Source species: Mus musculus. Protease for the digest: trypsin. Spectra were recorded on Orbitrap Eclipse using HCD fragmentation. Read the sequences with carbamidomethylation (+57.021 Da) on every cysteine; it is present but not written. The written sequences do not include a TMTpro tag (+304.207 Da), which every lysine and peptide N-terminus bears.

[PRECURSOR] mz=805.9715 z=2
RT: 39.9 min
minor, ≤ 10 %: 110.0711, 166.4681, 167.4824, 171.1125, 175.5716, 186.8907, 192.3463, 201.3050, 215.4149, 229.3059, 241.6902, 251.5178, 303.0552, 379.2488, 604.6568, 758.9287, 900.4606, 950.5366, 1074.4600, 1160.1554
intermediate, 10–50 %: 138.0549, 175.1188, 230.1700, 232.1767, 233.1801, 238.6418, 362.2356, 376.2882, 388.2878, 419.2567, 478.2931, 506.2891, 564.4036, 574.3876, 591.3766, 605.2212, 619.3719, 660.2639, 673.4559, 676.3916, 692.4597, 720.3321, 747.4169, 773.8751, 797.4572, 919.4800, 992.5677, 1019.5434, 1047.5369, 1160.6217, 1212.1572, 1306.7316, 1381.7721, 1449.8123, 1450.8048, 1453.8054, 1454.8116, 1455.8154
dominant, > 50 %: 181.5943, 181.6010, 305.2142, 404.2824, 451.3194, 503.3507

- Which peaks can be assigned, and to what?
  305.2142 -> whole tag, 362.2356 -> b1, 419.2567 -> b2, 451.3194 -> y1, 478.2931 -> a3, 506.2891 -> b3, 564.4036 -> y2, 591.3766 -> a4, 619.3719 -> b4, 676.3916 -> b5, 692.4597 -> y3, 797.4572 -> p-17^2, 919.4800 -> b7, 992.5677 -> y6, 1019.5434 -> a8, 1047.5369 -> b8, 1160.6217 -> b9

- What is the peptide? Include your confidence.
  GGSLGENQIK (prob. 99%)

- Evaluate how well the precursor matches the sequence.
  The calculated value is m/z 805.9715, and the resulting error is 0.0 ppm.

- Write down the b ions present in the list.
  b1, b2, b3, b4, b5, b7, b8 and b9.